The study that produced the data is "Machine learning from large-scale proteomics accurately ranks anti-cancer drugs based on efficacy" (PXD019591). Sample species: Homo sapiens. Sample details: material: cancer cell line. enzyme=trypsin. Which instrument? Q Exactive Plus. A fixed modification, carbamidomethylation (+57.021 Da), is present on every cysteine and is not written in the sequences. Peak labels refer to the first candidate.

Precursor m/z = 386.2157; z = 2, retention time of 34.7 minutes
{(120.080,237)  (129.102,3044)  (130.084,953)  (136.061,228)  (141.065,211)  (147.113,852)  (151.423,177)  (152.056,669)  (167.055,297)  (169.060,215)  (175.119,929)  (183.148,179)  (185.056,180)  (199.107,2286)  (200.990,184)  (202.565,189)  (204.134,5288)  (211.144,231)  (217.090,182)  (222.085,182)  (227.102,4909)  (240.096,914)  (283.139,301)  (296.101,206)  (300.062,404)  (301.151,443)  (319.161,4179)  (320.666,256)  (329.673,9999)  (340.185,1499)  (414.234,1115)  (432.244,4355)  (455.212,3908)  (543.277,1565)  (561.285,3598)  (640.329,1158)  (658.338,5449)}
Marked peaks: y1+ +K at 147.113, y2+ +G at 204.134, y4+ +DL at 432.244, b2+ +Q(deam)P at 227.102, b3+ +L at 340.185, b4+ +D at 455.212, y1-H2O+ at 129.102, y1-NH3+ at 130.084, y4-H2O+ at 414.234, a2+ at 199.107, internal PL-CO at 183.148, internal PL at 211.144
Top candidate: Q(deam)PLDLGK (80%); alternatively something unlisted (20%)
Observed mass: 770.417 Da